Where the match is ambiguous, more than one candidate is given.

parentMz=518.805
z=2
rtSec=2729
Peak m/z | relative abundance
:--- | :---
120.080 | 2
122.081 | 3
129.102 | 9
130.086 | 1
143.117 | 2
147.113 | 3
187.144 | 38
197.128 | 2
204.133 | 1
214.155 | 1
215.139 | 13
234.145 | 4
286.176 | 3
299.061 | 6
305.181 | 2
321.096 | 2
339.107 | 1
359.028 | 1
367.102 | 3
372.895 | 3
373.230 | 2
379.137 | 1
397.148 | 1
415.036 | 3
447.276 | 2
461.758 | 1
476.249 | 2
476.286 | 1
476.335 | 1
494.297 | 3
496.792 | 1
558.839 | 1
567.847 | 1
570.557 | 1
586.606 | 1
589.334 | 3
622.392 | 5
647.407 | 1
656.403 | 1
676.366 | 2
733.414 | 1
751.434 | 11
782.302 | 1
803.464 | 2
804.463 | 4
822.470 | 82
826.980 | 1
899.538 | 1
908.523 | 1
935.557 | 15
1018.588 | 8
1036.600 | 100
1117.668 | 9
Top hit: TLAEKFLSK, probability 99%
Share of listed intensity explained: 81%
Bond coverage: 7 of 8
Species: Homo sapiens
Stretches of unproven order: F6-L7
Peak assignments: Imm-F 120.080, y1-18 129.102, y1-17 130.086, y1 147.113, a2 187.144, b2-18 197.128, b2 215.139, y2 234.145, b3 286.176, AEKF internal 476.249, y4-18 476.286, y4 494.297, y5 622.392, y6 751.434, b7 803.464, y7-18 804.463, y7 822.470, y8 935.557, parent 1036.600

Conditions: Sample source (organism): Homo sapiens. Immunopeptidomics of the Jurkat T-cell leukemia line, in which HLA class I peptides were isolated after cell lysis with different detergents at concentrations above or below their critical micelle concentration. The data serve to test a computational pipeline that refines peptide-spectrum assignment using the HLA allele binding specificities of the cell line. Enzyme: none (no digestion step). Acquisition instrument: Orbitrap Fusion Lumos.